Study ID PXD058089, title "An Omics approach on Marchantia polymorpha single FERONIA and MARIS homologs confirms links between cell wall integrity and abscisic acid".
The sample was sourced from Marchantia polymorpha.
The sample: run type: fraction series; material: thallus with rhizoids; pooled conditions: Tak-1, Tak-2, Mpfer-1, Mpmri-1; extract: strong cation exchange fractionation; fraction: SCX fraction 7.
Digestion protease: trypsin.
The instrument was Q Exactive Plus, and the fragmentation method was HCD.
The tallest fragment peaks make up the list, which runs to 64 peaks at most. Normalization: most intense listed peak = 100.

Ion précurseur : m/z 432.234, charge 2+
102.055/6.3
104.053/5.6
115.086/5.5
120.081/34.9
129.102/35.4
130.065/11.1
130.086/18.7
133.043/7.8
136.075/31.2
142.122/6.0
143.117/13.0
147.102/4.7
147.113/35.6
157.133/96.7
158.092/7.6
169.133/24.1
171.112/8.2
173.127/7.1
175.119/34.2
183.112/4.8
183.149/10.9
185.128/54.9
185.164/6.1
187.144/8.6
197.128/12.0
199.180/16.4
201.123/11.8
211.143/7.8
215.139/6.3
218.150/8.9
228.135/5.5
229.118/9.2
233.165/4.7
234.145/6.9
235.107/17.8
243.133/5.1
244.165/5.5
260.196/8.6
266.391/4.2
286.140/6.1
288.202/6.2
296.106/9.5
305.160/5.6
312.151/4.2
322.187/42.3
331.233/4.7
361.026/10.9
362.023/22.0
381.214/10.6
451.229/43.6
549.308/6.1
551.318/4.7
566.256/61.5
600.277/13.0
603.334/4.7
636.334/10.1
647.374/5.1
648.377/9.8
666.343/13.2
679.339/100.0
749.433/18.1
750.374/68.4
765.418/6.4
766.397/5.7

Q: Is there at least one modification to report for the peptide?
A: No, none.

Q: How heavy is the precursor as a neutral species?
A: Subtract 1.00728 from the m/z and multiply the result by 2: 862.453 Da.

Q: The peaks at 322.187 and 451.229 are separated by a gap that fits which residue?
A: Observed difference: 129.042. Matching residue: glutamate (E). Residue mass: 129.043.

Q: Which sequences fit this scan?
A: {"LAIDEFR": "99%"}

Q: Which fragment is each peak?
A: 102.055 immonium E, 120.081 immonium F, 157.133 a2, 158.092 y1-NH3, 175.119 y1, 185.128 b2, 201.123 ID-CO internal, 229.118 ID internal, 305.160 y2-NH3, 322.187 y2, 451.229 y3, 566.256 y4, 679.339 y5, 750.374 y6

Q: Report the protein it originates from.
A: Peptide chain release factor domain-containing protein (Mp_6g00910, A0AAF6BM78), residues 146 to 152 (other genes whose proteins hold it: 1).

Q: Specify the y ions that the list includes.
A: y1, y2, y3, y4, y5 and y6.

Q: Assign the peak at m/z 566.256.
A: The annotation at m/z 566.256 is y4, which stands for the last 4 residues (DEFR), charge 1+.